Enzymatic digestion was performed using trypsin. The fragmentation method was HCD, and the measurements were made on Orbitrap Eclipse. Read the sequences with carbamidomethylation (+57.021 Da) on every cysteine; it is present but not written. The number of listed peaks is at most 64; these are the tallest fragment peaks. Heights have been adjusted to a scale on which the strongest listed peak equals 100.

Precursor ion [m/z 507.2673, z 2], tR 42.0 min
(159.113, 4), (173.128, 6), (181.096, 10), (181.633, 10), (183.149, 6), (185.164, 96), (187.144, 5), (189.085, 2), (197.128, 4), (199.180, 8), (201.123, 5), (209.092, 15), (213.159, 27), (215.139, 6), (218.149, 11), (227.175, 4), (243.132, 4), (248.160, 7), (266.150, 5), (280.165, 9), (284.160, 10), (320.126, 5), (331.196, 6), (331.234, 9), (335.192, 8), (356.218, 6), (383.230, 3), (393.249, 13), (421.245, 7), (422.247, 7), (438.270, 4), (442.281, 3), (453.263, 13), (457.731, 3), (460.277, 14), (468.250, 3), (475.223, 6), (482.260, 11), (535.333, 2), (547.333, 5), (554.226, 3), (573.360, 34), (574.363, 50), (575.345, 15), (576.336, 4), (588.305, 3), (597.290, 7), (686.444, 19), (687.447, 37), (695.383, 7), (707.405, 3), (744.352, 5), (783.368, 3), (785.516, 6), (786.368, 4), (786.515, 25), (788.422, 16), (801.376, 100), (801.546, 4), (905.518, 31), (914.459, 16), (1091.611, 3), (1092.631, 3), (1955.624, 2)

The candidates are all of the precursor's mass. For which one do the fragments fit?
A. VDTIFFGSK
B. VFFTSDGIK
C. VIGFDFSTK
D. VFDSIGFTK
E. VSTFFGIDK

VIGFDFSTK, option C.

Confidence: 99%
Peak identities:
ion	m/z
y7	801.376
a2	185.164
b2	213.159
y8	914.459
y4	482.260
y3	335.192
y5	597.290
y2	248.160
internal GFD	320.126
y6	744.352
y7-H2O	783.368
y8²⁺	457.731
Probable second peptide in the scan: EPVILEIAK (2+, m/z 506.31): y2 218.149, y3 331.234, y4 460.277, y5 573.360, y6 686.444, y7 785.516